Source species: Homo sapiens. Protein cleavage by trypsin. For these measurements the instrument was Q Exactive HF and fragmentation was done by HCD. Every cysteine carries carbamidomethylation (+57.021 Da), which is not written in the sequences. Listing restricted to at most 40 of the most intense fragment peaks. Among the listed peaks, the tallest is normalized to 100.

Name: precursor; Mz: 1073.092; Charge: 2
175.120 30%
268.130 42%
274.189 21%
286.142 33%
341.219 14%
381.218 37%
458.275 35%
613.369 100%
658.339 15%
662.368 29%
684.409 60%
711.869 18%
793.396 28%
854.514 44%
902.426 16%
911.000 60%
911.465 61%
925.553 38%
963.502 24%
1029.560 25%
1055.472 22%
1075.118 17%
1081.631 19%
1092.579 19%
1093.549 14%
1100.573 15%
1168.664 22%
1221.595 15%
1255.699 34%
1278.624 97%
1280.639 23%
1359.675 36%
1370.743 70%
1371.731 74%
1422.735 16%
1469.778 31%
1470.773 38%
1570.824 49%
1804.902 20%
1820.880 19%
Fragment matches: 175.120 y1, 274.189 y2, 613.369 y5, 684.409 y6, 854.514 y8, 925.553 y9, 1081.631 y10, 1168.664 y11, 1255.699 y12, 1370.743 y13, 1469.778 y14, 1570.824 y15, 341.219 b3, 1470.773 y14 isotope
Call: VLQSFTVDSSK[Formyl]AGLAPLEVR - strong
Modifications: formylation on K11 | Cleavages seen: 13 of 19 | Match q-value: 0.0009 | Protein match: Filamin-B (FLNB, O75369) | Protein positions: 1439-1458 | Protein's organism: Homo sapiens | Order not shown by the fragments: V1-Q3, S4-F5, G13-L14, P16-E18